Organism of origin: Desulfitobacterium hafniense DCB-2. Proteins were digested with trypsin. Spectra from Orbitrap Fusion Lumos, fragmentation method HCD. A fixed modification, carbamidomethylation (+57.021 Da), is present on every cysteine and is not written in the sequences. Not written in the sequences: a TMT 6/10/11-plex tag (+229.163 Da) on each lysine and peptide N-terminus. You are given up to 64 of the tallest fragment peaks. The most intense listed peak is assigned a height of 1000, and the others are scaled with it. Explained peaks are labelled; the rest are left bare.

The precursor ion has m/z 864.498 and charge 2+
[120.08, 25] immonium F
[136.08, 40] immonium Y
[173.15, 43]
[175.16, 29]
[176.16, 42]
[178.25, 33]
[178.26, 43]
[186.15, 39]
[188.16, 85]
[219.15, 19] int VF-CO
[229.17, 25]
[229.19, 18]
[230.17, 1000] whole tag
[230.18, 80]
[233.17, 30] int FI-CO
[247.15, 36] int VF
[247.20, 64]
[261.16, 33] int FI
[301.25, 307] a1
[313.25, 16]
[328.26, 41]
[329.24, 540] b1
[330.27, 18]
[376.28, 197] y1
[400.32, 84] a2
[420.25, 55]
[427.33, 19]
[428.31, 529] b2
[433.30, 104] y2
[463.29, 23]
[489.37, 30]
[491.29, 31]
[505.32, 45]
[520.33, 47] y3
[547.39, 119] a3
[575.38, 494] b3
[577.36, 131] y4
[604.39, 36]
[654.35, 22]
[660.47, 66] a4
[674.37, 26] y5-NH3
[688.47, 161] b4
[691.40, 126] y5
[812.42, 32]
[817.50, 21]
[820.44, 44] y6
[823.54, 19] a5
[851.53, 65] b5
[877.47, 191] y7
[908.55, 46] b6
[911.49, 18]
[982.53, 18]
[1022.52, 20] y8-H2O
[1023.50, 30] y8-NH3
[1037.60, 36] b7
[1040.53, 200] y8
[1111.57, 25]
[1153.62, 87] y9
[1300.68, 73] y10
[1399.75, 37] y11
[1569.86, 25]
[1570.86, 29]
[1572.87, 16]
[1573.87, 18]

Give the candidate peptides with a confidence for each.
{"VVFIYGENGSGK": "near certain, 99%"}

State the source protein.
ATPase AAA-type core domain-containing protein (Dhaf_4680, B8FXS6), residues 30 to 41.

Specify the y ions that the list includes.
y1, y2, y3, y4, y5, y6, y7, y8, y9, y10 and y11.

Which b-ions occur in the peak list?
b1, b2, b3, b4, b5, b6 and b7.

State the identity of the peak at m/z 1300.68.
That peak, m/z 1300.68, is y10: the last 10 residues (FIYGENGSGK), charge 1+.